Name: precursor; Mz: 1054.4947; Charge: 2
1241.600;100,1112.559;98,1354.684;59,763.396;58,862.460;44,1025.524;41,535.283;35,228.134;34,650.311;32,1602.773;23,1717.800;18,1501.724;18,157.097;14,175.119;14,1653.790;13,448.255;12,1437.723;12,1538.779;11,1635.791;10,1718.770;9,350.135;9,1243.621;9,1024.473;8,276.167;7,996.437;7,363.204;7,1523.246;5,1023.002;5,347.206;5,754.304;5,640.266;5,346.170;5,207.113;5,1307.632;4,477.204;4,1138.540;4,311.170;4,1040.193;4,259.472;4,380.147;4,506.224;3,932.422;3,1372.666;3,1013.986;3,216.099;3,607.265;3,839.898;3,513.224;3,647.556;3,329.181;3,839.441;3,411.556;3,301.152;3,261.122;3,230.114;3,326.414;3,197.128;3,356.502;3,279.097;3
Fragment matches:
y(1) +R: 175.119
y(2) +T: 276.167
y(3) +A: 347.206
y(4) +T: 448.255
y(5) +S: 535.283
y(6) +D: 650.311
y(7) +L: 763.396
y(8) +V: 862.460
y(9) +Y: 1025.524
y(10) +S: 1112.559
y(11) +E: 1241.600
y(12) +L: 1354.684
y(13) +M[Oxidation]: 1501.724
y(14) +T: 1602.773
y(15) +D: 1717.800
b(2) +GV: 157.097
b(3) +A: 228.134
b(5) +YD: 506.224
b(6) +T: 607.265
b(7) +M[Oxidation]: 754.304
b(9) +LE: 996.437
y(13)-CH4SO: 1437.723
y(14)-CH4SO: 1538.779
y(15)-CH4SO: 1653.790
y(16)-NH3(2+): 932.422
YD internal: 279.097
AYD internal: 350.135
YDT internal: 380.147
DTM[Oxidation]L internal: 477.204
Proposed peptide: GVAYDTM[Oxidation]LESYVLDSTATR (very high)
Chemical formula: C90H142N22O34S
Precursor error: -1.5 ppm
Matched intensity: 84%
Cleavages seen: 17 of 18
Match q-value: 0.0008
Source protein: DNA polymerase I (polA, Q9HT80)
Location: 421-439
Organism: Pseudomonas aeruginosa
Neutral mass: 2106.975 Da

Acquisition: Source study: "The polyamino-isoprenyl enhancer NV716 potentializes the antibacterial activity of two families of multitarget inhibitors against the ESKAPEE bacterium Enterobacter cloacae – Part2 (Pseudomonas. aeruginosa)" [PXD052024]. Sample source (organism): Pseudomonas aeruginosa BWHPSA046. Conditions of this sample: strain: PAO1; material: total cell lysate; extract: streptavidin enrichment of desthiobiotin-clicked proteins. Protease: trypsin. Recorded on Q Exactive Plus. The peak lists were processed by MaxQuant, which moves fragments of known charge to their 1+ m/z.